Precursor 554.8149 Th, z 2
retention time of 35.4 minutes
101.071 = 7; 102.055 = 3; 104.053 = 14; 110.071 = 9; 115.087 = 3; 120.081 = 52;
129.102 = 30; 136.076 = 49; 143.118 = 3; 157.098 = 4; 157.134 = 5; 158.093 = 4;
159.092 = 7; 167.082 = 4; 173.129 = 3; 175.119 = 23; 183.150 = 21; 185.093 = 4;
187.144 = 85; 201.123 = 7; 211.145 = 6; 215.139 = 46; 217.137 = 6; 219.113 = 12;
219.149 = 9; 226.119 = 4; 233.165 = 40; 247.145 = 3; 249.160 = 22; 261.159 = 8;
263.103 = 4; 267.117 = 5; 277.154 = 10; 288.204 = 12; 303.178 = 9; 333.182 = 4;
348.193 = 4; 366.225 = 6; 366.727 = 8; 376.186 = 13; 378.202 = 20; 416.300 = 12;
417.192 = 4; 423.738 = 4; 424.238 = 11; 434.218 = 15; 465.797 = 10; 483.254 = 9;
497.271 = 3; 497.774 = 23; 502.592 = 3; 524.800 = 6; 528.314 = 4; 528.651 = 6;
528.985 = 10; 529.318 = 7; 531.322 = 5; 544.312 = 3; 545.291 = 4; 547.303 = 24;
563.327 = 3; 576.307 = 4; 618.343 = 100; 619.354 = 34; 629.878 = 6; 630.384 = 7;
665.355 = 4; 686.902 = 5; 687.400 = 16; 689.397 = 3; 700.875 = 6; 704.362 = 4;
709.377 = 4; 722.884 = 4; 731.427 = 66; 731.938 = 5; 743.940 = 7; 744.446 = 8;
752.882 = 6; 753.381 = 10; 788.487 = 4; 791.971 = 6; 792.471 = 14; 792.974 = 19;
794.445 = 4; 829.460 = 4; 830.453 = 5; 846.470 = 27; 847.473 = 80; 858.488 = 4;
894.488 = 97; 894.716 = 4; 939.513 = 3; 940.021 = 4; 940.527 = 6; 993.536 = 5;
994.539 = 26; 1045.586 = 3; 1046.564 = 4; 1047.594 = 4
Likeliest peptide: TLYIALMGAR
Probability correct: 99%
PTMs: none
Elemental formula: C50H85N13O13S
Monoisotopic mass: 1107.6111 Da
Error: +3.8 ppm
Share of listed intensity explained: 43%
Protein match: Transcription-repair-coupling factor (mfd, A0A6N2TLU5)
Location: 703-712
Residues the ladder does not order: T1-L2, G8-A9
Fragment assignments: 618.343 (y6), 894.488 (y8), 187.144 (a2), 731.427 (y7), 136.076 (Y immonium), 215.139 (b2), 547.303 (y5), 175.119 (y1), 249.160 (int. LY-CO), 378.202 (b3), 434.218 (y4), 104.053 (M immonium), 277.154 (int. LY), 303.178 (y3), 348.193 (int. YIA), 417.192 (y4-NH3), 158.093 (y1-NH3), 544.312 (b5-H2O)

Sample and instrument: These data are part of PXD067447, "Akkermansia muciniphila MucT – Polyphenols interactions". Material from Akkermansia muciniphila ATCC BAA-835 was analysed. Sample conditions: strain: MucT (ATCC BAA-835); material: cells; medium: basal medium; treatment: vehicle control; time: 12 h. Protein digestion was performed with trypsin. Instrument: Orbitrap Exploris 480; fragmentation: HCD.